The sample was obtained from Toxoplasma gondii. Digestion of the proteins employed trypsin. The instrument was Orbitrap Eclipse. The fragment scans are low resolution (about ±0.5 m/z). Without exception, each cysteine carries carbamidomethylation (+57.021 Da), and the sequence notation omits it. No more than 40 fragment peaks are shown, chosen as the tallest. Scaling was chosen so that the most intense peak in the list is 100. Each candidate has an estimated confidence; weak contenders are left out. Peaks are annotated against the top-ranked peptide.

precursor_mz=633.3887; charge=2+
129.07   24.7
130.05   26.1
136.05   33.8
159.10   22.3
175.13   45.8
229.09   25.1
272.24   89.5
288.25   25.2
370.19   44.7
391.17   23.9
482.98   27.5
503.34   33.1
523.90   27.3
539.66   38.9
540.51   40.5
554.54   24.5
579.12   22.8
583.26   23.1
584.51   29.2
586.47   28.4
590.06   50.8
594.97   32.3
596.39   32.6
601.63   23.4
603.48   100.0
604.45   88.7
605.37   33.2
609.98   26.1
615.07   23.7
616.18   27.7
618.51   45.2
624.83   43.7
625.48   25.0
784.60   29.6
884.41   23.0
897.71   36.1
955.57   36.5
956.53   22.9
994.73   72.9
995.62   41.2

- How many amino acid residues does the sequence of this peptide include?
  It has 11 residues.

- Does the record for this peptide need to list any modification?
  No modifications to list.

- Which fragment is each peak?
  175.13,y1
272.24,y2
995.62,y8
370.19,b4
596.39,b6
994.73,b9

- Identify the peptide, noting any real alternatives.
  NVGVILLREPR
Certainty: firm